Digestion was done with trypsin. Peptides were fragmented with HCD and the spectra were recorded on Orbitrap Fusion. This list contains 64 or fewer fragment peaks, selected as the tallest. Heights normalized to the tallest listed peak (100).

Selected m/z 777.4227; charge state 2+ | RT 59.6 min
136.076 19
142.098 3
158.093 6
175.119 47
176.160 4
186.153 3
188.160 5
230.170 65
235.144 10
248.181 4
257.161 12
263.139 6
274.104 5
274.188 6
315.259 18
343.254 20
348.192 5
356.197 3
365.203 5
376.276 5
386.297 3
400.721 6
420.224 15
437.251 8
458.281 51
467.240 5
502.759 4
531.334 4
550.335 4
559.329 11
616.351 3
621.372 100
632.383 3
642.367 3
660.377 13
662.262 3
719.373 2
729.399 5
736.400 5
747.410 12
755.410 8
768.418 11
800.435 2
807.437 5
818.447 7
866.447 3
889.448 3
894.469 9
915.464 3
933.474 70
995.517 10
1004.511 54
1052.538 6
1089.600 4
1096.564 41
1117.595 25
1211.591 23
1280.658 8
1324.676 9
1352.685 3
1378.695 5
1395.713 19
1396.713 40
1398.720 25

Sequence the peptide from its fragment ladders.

Precursor m/z = 777.4227, charge = 2+, neutral mass = 1552.831 Da.

The y ladder begins at 19.018 (water plus a proton) and is read from the C-terminus:
y1 175.119: +156.101 = R
y2 274.188: +99.069 = V
y3 437.251: +163.063 = Y
y4 550.335: +113.084 = L/I
y5 621.372: +71.037 = A
y6 736.400: +115.028 = D
y7 807.437: +71.037 = A
y8 894.469: +87.032 = S
y9 995.517: +101.048 = T
y10 1096.564: +101.047 = T
y11 1211.591: +115.027 = D
From the last y ion to the whole peptide (MH+): 342.25 = L/I with the terminal +229.16

From a start of one proton (1.007), the b ions read from the N-terminal end:
b1 343.254: +342.247 = L/I with the terminal +229.16
b2 458.281: +115.027 = D
b3 559.329: +101.048 = T
b4 660.377: +101.048 = T
b5 747.410: +87.033 = S
b6 818.447: +71.037 = A
b7 933.474: +115.027 = D
b8 1004.511: +71.037 = A
b9 1117.595: +113.084 = L/I
b10 1280.658: +163.063 = Y
From the final b ion to the whole peptide (MH+ minus water): 255.17 = maybe R + V; order not shown

Match: (+229.16)-LDTTSADAIYVR, calculated mass 1552.830 Da. The ladders do not distinguish L from I.

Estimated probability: 99%
Annotated peaks:
621.372 y5
933.474 b7
230.170 tag ion
1004.511 b8
458.281 b2
175.119 y1
1096.564 y10
1117.595 b9
1211.591 y11
343.254 b1
136.076 immonium Y
315.259 a1
420.224 y3-NH3
660.377 b4
747.410 b5
257.161 y2-NH3
559.329 b3
768.418 precursor-H2O++
995.517 y9
235.144 internal-YV-CO
894.469 y8
1280.658 b10
437.251 y3
818.447 b6
274.188 y2
158.093 y1-NH3
263.139 internal-YV
736.400 y6
807.437 y7
274.104 internal-SAD
729.399 b5-H2O
348.192 internal-AIY
550.335 y4
1089.600 a9
531.334 a3
915.464 b7-H2O
632.383 a4
642.367 b4-H2O
719.373 y6-NH3
800.435 b6-H2O